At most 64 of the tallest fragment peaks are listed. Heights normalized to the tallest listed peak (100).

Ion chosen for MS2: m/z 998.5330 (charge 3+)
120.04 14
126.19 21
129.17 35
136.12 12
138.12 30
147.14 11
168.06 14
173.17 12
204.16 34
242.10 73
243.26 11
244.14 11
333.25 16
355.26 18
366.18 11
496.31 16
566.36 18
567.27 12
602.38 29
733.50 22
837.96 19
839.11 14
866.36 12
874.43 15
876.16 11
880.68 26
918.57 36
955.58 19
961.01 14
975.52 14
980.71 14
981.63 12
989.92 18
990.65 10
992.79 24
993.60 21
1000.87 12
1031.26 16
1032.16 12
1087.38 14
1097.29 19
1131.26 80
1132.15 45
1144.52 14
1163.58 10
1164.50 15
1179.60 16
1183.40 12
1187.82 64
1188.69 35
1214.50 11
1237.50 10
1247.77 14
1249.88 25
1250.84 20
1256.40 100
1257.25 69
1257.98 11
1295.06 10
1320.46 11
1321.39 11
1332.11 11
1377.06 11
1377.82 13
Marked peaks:
147.14	y1 +K
333.25	y3 +GE
496.31	y4 +Y
1031.26	y18 2+
1131.26	y20 2+ +SL
1187.82	y21 2+ +L
1256.40	y22 2+ +H
837.96	y22 3+
1320.46	y23 2+ +K
880.68	y23 3+
1377.06	y24 2+ +L
918.57	y24 3+
961.01	y25 3+ +Q
242.10	b2 +LQ
355.26	b3 +L
733.50	b6 +KHL
989.92	b17 2+
1097.29	b19 2+ +SQ
1214.50	b21 2+ +YA
1249.88	b22 2+ +A
129.17	y1-H2O
602.38	b5-H2O
980.71	b17-H2O 2+
992.79	p-H2O 3+
136.12	Imm-Y
Hits:
1. LQLKHLSLLTTLSNRVC[Carbamidomethyl]SQYAAYGEK, 99%
Modifications: carbamidomethylation on C17 | Error: -1.1 ppm | Share of listed intensity explained: 52% | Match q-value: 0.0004 | From protein: Vitamin D-binding protein (GC, P02774) | Protein's organism: Homo sapiens | Residues the ladder does not order: S7-L8, L9-C17, S18-Q19, Y20-A21, G24-E25

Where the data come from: In terms of species, the sample is from Homo sapiens. Recorded for this sample: material: cerebrospinal fluid. The sample was digested using trypsin. The instrument was Orbitrap Fusion Lumos, and the fragmentation method was HCD. Expect fragment mass errors of up to 0.5 m/z.